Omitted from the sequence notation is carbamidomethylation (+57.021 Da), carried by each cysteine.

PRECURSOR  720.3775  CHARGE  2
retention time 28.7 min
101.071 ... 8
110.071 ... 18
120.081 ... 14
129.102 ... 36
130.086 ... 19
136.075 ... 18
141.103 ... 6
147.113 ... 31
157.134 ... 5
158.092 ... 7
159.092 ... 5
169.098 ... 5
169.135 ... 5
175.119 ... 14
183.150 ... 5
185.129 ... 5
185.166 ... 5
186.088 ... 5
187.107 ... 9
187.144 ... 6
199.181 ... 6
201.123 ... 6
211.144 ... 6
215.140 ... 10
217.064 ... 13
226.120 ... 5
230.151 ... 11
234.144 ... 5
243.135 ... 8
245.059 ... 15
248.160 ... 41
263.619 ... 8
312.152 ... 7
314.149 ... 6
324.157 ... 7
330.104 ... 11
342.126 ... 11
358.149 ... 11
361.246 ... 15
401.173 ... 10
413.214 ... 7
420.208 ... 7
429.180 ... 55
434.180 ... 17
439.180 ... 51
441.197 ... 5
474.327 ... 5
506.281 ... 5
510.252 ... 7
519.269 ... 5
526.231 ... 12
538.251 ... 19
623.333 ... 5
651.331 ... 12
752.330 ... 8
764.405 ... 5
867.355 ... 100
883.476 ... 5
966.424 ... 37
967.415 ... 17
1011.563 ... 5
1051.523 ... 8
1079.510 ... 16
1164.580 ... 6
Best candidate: M[+15.9949]D[-18.0106]LAPPEDVLLTK
Conf.: good, 90%
Could also be: none
Theoretical neutral mass: 1438.7378 Da | Share of listed intensity explained: 67% | Backbone bonds with an ion: 10 of 12 | From protein: Microtubule-associated protein 4 (Map4, P27546) | Residues: 357-369 | Protein's organism: Mus musculus | Observed mass: 1438.740 Da | Residues whose order the peaks leave open: M1-D2, P6-E7
Explained peaks:
m/z 867.355: b8
m/z 429.180: b4
m/z 439.180: internal PPED
m/z 248.160: y2
m/z 966.424: b9
m/z 129.102: y1-H2O
m/z 147.113: y1
m/z 130.086: y1-NH3
m/z 538.251: internal PPEDV
m/z 1079.510: b10
m/z 245.059: b2
m/z 361.246: y3
m/z 217.064: a2
m/z 651.331: internal PPEDVL
m/z 526.231: b5
m/z 358.149: b3
m/z 230.151: y2-H2O
m/z 342.126: internal PED
m/z 215.140: internal LT
m/z 752.330: b7
m/z 324.157: internal PPE
m/z 187.144: internal LT-CO
m/z 141.103: internal AP-CO
m/z 1011.563: y9
m/z 474.327: y4
m/z 169.098: internal AP
m/z 441.197: internal PEDV
m/z 506.281: y9++
m/z 157.134: internal LA-CO
m/z 185.129: internal LA

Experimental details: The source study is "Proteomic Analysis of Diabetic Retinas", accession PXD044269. Taxon: Mus musculus. The study asks how diabetes changes the retinal proteome and O-glycoproteome in mice. Retinas from streptozotocin-induced diabetic and vehicle-treated control mice were taken 12 weeks after injection and analysed by global GeLC-MS/MS proteomics, with a separate O-glycan enriched workflow. Retina lysates in T-PER, SDS-PAGE with lanes cut into 3 fractions, in-gel trypsin digestion; nano-LC on a C18 column coupled to a Q Exactive HF-X, top-18 data-dependent MS2. The sample: strain: C57BL/6J; material: retina; extract: global proteome (no glycan enrichment). The digest was prepared with trypsin. Fragmentation mode: HCD.